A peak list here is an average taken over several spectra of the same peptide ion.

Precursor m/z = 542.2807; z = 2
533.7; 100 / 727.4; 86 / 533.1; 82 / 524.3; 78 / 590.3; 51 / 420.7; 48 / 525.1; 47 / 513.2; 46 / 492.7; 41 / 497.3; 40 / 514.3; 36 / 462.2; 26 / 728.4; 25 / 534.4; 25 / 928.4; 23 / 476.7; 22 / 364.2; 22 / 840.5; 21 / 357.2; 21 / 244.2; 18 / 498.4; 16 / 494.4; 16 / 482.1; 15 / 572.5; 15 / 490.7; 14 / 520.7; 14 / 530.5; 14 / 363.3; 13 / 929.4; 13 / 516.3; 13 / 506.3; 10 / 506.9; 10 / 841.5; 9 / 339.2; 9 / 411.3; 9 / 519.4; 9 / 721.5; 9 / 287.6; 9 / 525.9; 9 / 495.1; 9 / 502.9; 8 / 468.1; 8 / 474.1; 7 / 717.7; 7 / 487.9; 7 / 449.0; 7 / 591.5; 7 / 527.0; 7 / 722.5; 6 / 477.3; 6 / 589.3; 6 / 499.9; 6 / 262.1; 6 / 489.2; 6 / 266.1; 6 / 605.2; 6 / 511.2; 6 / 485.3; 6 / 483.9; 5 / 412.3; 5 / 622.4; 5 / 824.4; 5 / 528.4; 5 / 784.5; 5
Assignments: 533.7 precursor-H2O 2+; 727.4 y6; 590.3 y5; 420.7 y7 2+; 462.2 y4; 728.4 y6 13C; 364.2 y6 2+; 840.5 y7; 357.2 b3; 244.2 b2 or y2-H2O; 494.4 b4; 363.3 y3; 841.5 y7 13C; 339.2 b3-H2O; 721.5 b6; 477.3 b4-NH3; 262.1 y2; 605.2 b5-NH3; 485.3 y8 2+; 622.4 b5
Interpretation: NEIHQVTSR (very high)
Modified residues: none
Formula: C44H74N16O16
Theoretical neutral mass: 1082.5469 Da
Protein match: Meiotically up-regulated protein C8C9.04 (SPAC8C9.04, O14273)
Residues: 13-21
Residues whose order the peaks leave open: S8-R9

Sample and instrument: Biological source: Schizosaccharomyces pombe. Fragmentation mode: CID. The fragment scans are low resolution (about ±0.5 m/z).